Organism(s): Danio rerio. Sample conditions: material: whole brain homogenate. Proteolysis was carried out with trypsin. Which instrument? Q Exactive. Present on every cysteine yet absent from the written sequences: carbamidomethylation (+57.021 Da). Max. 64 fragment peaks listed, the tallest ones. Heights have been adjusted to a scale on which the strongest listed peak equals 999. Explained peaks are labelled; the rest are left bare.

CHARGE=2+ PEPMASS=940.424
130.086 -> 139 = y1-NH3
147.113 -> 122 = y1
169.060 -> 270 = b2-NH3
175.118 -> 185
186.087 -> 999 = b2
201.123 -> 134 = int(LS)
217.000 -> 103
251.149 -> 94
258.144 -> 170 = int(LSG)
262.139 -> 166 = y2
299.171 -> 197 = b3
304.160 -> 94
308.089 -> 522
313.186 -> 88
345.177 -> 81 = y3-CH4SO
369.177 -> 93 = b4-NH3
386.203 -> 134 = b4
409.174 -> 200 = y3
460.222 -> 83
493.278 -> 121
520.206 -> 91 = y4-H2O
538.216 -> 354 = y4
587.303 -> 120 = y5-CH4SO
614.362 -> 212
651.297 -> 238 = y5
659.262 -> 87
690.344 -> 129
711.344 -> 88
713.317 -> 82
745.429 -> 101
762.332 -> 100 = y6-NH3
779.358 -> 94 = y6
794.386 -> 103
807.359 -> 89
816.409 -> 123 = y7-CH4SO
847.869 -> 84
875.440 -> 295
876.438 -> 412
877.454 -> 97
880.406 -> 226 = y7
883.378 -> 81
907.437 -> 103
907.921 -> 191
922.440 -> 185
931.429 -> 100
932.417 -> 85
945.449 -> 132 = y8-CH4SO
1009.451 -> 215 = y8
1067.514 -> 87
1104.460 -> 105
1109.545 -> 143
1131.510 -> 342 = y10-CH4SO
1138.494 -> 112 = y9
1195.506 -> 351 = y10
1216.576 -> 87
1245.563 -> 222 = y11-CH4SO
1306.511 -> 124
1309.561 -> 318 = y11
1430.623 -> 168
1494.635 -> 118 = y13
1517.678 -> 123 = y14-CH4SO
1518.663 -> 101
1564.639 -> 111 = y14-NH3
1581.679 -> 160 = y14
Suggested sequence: GQLSGQNGEETQLEM(ox)DK
Probability: 99%
Molecular formula: C74H122N22O33S
Monoisotopic mass: 1878.8265 Da
Intensity explained: 57%
Bonds covered: 14 of 16
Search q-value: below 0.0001
Source protein: Alkaline phosphatase (alpl, F1Q5B5)
Protein positions: 112-128
Species: Danio rerio
Residues whose order the peaks leave open: G1-Q2, G5-Q6